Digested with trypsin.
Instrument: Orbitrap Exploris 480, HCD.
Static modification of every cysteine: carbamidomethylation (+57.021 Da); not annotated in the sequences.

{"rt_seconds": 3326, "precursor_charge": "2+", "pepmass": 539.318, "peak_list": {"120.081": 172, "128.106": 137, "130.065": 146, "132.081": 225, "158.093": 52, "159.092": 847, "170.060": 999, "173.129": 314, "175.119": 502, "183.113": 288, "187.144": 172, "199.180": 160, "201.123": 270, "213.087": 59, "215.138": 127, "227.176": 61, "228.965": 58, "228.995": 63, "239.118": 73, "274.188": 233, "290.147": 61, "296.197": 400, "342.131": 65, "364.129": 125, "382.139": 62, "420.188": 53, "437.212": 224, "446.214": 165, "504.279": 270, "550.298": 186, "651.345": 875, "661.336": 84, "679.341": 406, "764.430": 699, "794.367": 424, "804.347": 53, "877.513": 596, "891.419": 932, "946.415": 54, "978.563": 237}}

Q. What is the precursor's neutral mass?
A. That works out to 1076.621 Da: (m/z − 1.00728) × 2.

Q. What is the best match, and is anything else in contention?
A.
1) VTLLFTEVR [near certain]

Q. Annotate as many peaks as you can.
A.
Imm-F: 120.081
y1-NH3: 158.093
a2: 173.129
y1: 175.119
b2-H2O: 183.113
internal-TL-CO: 187.144
internal-LL-CO: 199.180
b2: 201.123
internal-TL: 215.138
internal-LL: 227.176
y2: 274.188
b3-H2O: 296.197
y4: 504.279
y5: 651.345
y6: 764.430
y7: 877.513
y8: 978.563
Probable co-eluting peptide: WPDELFDR/2 at m/z 539.25, with y2 290.147, y3 437.212, y4 550.298, y5 679.341, y6 794.367, y7 891.419